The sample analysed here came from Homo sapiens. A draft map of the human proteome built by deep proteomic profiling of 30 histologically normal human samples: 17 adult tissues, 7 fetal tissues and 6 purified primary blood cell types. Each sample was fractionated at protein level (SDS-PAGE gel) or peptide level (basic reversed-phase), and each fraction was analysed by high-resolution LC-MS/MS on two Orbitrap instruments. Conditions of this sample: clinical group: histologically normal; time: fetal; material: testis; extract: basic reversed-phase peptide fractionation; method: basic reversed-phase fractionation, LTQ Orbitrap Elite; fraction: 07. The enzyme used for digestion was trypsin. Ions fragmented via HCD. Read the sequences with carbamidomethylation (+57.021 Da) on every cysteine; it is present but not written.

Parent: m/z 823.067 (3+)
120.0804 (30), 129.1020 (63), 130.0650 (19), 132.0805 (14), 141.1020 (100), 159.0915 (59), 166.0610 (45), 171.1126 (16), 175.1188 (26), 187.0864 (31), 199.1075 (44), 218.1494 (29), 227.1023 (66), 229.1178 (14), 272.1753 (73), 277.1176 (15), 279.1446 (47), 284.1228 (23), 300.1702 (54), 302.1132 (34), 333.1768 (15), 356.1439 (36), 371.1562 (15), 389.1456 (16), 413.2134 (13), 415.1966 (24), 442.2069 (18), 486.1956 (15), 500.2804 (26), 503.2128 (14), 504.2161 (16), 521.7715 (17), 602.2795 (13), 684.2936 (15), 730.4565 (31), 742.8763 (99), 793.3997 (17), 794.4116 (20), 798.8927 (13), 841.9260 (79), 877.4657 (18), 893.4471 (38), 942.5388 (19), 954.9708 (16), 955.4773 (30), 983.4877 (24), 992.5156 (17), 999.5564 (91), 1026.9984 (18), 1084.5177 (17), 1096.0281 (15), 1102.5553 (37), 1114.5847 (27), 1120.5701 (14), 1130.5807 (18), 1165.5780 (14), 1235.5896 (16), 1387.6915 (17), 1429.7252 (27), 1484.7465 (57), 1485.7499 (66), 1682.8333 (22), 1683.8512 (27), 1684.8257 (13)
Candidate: LWDSGPEPTPSWDGPDKQSLVR (confidence 99%)
Mods: none
Calculated mass: 2466.1816 Da
Intensity explained: 58%
Taxon: Homo sapiens
Annotation:
120.0804 30 none
129.1020 63 none
130.0650 19 none
132.0805 14 none
141.1020 100 none
159.0915 59 imm. W
166.0610 45 none
171.1126 16 PT-CO internal
175.1188 26 y(1)+
187.0864 31 none
199.1075 44 PT internal
218.1494 29 none
227.1023 66 PE internal
229.1178 14 none
272.1753 73 a(2)+
277.1176 15 none
279.1446 47 none
284.1228 23 GPE internal
300.1702 54 b(2)+
302.1132 34 WD internal
333.1768 15 none
356.1439 36 none
371.1562 15 SGPE internal
389.1456 16 WDS internal
413.2134 13 none
415.1966 24 b(3)+
442.2069 18 none
486.1956 15 PSWD internal
500.2804 26 y(9)++
503.2128 14 none
504.2161 16 none
521.7715 17 none
602.2795 13 none
684.2936 15 PTPSWD internal
730.4565 31 y(6)+
742.8763 99 y(13)++
793.3997 17 y(14)++
794.4116 20 none
798.8927 13 none
841.9260 79 y(15)++
877.4657 18 none
893.4471 38 none
942.5388 19 y(8)+
954.9708 16 y(17)++
955.4773 30 y(17)++ isotope
983.4877 24 y(18)++
992.5156 17 none
999.5564 91 y(9)+
1026.9984 18 y(19)++
1084.5177 17 y(20)++
1096.0281 15 none
1102.5553 37 none
1114.5847 27 y(10)+
1120.5701 14 none
1130.5807 18 none
1165.5780 14 none
1235.5896 16 none
1387.6915 17 y(12)+
1429.7252 27 none
1484.7465 57 y(13)+
1485.7499 66 y(13)+ isotope
1682.8333 22 y(15)+
1683.8512 27 none
1684.8257 13 none